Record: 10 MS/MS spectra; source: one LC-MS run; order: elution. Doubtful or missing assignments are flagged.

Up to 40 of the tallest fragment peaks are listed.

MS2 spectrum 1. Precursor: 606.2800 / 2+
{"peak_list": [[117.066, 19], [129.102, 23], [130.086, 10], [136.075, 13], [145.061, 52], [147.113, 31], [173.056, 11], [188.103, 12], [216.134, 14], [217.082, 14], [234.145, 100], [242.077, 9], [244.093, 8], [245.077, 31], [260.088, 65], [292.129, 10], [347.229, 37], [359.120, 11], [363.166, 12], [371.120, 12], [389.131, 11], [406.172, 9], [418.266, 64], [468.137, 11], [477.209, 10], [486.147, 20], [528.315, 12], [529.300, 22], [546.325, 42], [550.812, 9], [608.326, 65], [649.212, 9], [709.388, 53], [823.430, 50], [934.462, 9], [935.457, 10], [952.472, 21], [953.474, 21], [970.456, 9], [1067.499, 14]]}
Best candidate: SGDENYQALSK
Confidence: almost certain
Explained intensity: 88%
Bonds covered: 9 of 10
Fragment annotation: 117.066 = a2; 129.102 = y1-H2O; 130.086 = y1-NH3; 136.075 = imm. Y; 145.061 = b2; 147.113 = y1; 173.056 = GD internal; 216.134 = y2-H2O; 217.082 = DE-CO internal; 234.145 = y2; 242.077 = b3-H2O; 244.093 = EN internal; 245.077 = DE internal; 260.088 = b3; 292.129 = YQ internal; 347.229 = y3; 359.120 = DEN internal; 363.166 = YQA internal; 371.120 = b4-H2O; 389.131 = b4; 406.172 = NYQ internal; 418.266 = y4; 477.209 = NYQA internal; 486.147 = b5-NH3; 528.315 = y5-H2O; 529.300 = y5-NH3; 546.325 = y5; 649.212 = b6-NH3; 709.388 = y6; 823.430 = y7; 934.462 = y8-H2O; 952.472 = y8; 953.474 = y8 M+1; 1067.499 = y9

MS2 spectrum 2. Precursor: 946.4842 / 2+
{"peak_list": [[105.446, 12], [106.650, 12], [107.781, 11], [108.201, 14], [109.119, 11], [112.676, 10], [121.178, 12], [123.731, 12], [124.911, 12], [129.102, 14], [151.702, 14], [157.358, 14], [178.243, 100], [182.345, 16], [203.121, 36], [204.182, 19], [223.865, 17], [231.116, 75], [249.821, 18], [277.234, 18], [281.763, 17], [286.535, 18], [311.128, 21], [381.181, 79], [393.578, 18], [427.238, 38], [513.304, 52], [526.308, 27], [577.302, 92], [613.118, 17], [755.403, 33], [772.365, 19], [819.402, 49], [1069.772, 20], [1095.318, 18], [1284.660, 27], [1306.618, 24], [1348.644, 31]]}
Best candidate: MVLTVTNNTVGGQPVSM[+15.9949]K
Confidence: highly likely
Explained intensity: 53%
Bonds covered: 5 of 17
Fragment annotation: 129.102 = y1-H2O; 203.121 = a2; 231.116 = b2; 381.181 = y3; 427.238 = b4-H2O; 513.304 = y5-CH4SO; 526.308 = b5-H2O; 577.302 = y5; 755.403 = y8-CH4SO; 819.402 = y8; 1284.660 = y13-CH4SO; 1348.644 = y13

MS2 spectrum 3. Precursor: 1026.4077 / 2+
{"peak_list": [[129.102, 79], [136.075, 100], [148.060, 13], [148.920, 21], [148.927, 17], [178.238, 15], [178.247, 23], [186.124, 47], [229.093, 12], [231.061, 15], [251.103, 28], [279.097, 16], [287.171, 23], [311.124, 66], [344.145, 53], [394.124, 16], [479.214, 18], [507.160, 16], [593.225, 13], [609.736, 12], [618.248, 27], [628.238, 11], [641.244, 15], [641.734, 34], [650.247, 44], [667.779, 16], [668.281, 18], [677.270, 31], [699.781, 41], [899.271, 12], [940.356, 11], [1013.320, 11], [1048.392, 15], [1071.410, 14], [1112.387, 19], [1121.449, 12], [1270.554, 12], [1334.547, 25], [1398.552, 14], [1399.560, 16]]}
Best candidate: TGKPM[+31.9898]M[+15.9949]DMMNNVIDDYE
Confidence: less likely
Other contenders: TGKPMM[+31.9898]DM[+15.9949]MNNVIDDYE (less likely); TGKPM[+31.9898]MDM[+15.9949]MNNVIDDYE (less likely)
Positional isomers that this scan does not fully resolve.
Fragment annotation (best match): 136.075 = imm. Y; 148.060 = y1; 186.124 = GK internal; 229.093 = NN internal; 231.061 = DD internal; 251.103 = DY-CO internal; 279.097 = DY internal; 287.171 = b3; 311.124 = y2; 344.145 = IDD internal; 394.124 = DDY internal; 593.225 = b10++; 641.244 = b11-H2O++; 641.734 = b11-NH3++; 650.247 = b11++; 677.270 = b6-NH3; 699.781 = b12++; 940.356 = b8; 1121.449 = b10-CH4SO; 1334.547 = b12-CH4SO; 1398.552 = b12; 1399.560 = b12 M+1

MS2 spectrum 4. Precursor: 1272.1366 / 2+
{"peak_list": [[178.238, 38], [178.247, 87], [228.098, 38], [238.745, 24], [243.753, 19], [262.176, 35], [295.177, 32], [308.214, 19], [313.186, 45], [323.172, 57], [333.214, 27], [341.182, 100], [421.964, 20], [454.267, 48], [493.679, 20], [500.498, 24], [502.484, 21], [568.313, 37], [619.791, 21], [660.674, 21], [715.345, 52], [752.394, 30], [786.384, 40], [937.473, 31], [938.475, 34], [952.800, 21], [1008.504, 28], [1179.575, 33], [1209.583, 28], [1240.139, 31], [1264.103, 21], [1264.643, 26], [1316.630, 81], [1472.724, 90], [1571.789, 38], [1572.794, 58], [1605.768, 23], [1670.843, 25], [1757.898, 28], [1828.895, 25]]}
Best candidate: [+26.0157]-GGSIINM[+15.9949]ASVVGVHGNVGQANYAASK
Confidence: about even
Fragment annotation: 228.098 = b3; 313.186 = a4; 323.172 = b4-H2O; 341.182 = b4; 454.267 = b5; 568.313 = b6; 715.345 = b7; 786.384 = b8; 937.473 = b20-NH3++; 1008.504 = y10; 1179.575 = y12; 1240.139 = parent-CH4SO++; 1316.630 = y13; 1472.724 = y15; 1571.789 = y16; 1572.794 = y16 M+1; 1670.843 = y17; 1757.898 = y18

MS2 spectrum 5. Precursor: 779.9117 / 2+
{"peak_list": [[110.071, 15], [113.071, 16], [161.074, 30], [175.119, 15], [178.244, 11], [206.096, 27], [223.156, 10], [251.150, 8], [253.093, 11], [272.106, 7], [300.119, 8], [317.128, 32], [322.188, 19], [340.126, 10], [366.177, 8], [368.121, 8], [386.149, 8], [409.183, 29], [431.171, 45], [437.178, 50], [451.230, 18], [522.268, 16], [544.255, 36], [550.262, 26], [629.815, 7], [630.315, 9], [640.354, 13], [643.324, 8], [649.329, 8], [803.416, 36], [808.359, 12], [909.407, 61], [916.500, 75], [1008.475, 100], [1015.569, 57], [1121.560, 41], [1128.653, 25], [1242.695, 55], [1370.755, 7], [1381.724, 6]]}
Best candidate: [+57.0215]-MQNLVIYNTLHR
Confidence: more likely than not
Other contenders: M[+57.0215]QNLVIYNTLHR (less likely)
Positional isomers that this scan does not fully resolve.
Fragment annotation (best match): 110.071 = imm. H; 161.074 = a1; 175.119 = y1; 223.156 = LH-CO internal; 251.150 = LH internal; 317.128 = b2; 431.171 = b3; 544.255 = b4; 640.354 = y5; 643.324 = b5; 803.416 = y6; 916.500 = y7; 1015.569 = y8; 1128.653 = y9; 1242.695 = y10; 1370.755 = y11

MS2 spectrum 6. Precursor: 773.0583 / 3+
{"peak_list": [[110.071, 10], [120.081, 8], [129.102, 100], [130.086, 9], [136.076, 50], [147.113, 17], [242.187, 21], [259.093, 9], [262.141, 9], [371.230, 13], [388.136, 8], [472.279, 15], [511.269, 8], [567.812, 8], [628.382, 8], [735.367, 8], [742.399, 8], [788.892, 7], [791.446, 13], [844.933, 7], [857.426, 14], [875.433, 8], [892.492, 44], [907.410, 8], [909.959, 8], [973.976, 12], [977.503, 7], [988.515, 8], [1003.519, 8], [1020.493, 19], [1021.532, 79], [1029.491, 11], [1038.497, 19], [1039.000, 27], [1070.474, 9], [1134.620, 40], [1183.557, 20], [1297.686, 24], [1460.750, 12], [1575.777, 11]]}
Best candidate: LKEEEIDYYIETYRPLDK
Confidence: almost certain
Explained intensity: 90%
Bonds covered: 15 of 17
Fragment annotation: 129.102 = y1-H2O; 130.086 = y1-NH3; 136.076 = imm. Y; 147.113 = y1; 242.187 = b2; 259.093 = EE internal; 262.141 = y2; 371.230 = b3; 388.136 = EEE internal; 472.279 = y4; 511.269 = y8++; 567.812 = y9++; 628.382 = y5; 735.367 = y17+++; 742.399 = b6; 791.446 = y6; 844.933 = y13++; 857.426 = b7; 892.492 = y7; 973.976 = y15++; 1003.519 = y8-H2O; 1020.493 = b8; 1021.532 = y8; 1029.491 = y16-H2O++; 1038.497 = y16++; 1039.000 = y16++ M+1; 1134.620 = y9; 1183.557 = b9; 1297.686 = y10; 1460.750 = y11; 1575.777 = y12

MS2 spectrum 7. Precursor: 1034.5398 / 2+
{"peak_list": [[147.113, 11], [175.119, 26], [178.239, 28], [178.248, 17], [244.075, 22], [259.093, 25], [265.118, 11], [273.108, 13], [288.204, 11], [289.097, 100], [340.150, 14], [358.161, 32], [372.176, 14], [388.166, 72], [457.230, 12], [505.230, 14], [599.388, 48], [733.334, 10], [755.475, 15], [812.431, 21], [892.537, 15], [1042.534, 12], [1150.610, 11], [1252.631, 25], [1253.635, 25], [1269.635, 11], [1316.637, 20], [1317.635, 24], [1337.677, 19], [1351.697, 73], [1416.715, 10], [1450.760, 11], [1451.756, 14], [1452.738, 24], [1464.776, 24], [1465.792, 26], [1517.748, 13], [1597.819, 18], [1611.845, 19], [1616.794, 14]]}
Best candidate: not identified

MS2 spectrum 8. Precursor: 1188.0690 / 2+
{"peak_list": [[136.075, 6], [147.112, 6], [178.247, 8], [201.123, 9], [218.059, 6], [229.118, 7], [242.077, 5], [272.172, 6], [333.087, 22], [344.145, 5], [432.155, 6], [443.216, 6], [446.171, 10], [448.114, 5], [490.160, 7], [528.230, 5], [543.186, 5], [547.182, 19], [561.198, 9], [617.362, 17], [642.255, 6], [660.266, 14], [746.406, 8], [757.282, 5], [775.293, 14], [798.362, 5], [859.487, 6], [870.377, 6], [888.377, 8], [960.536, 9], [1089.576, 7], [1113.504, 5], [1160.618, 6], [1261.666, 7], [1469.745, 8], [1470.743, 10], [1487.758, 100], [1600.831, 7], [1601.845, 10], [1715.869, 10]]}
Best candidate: not identified

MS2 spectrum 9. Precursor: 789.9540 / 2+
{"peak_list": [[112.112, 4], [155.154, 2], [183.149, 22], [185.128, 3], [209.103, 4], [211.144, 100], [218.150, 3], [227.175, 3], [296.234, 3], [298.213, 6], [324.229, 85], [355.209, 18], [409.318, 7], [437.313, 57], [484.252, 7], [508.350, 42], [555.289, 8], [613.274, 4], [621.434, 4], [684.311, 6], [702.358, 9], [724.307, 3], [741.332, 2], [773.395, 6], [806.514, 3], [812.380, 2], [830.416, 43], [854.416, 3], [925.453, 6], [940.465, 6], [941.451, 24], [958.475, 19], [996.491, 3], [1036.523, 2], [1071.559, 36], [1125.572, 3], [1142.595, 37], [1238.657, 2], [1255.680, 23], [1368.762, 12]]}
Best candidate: [+26.0157]-IAILALQGAFAEHAK
Confidence: highly likely
Explained intensity: 95%
Bonds covered: 12 of 14
Fragment annotation: 112.112 = a1; 183.149 = a2; 185.128 = AI internal; 209.103 = HA internal; 211.144 = b2; 218.150 = y2; 227.175 = IL internal; 296.234 = a3; 298.213 = AIL internal; 324.229 = b3; 355.209 = y3; 409.318 = a4; 437.313 = b4; 484.252 = y4; 508.350 = b5; 555.289 = y5; 621.434 = b6; 702.358 = y6; 773.395 = y7; 806.514 = b8; 830.416 = y8; 940.465 = y9-H2O; 941.451 = y9-NH3; 958.475 = y9; 1071.559 = y10; 1125.572 = y11-NH3; 1142.595 = y11; 1238.657 = y12-NH3; 1255.680 = y12; 1368.762 = y13

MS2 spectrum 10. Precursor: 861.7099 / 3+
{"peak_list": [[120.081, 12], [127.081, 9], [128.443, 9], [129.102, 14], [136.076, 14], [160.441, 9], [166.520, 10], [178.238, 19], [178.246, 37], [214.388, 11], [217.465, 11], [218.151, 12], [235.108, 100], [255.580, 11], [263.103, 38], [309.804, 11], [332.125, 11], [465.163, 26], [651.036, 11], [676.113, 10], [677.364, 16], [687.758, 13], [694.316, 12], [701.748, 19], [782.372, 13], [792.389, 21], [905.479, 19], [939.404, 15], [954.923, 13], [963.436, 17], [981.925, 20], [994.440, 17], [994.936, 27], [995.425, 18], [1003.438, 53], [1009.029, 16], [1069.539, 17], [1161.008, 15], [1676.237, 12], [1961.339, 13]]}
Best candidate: DFSDIPDETSAGELYIDSLC[+57.0215]VAK with a calcium ion in place of two protons (+37.947 Da); the site is not settled
Confidence: less likely
Other contenders: DFSDIPDETSAGELYIDSIC[+57.0215]VAK with a calcium ion in place of two protons (+37.947 Da); the site is not settled (less likely)
These differ only by I and L, which have the same mass.
Fragment annotation (best match): 120.081 = imm. F; 129.102 = y1-H2O; 136.076 = imm. Y; 218.151 = y2; 235.108 = a2; 263.103 = b2; 332.125 = b3-H2O; 465.163 = b4; 677.364 = y6; 792.389 = y7; 905.479 = y8; 954.923 = y17++; 994.440 = y18-H2O++; 994.936 = y18-NH3++; 1003.438 = y18++; 1161.008 = y21++

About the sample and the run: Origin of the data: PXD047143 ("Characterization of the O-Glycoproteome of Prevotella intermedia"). Organism: Prevotella intermedia ATCC 25611 = DSM 20706. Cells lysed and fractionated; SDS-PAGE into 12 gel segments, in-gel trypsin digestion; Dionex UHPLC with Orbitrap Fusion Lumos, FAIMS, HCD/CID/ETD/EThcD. Enzymatic digestion was performed using trypsin. Which instrument and fragmentation? Orbitrap Fusion Lumos and HCD.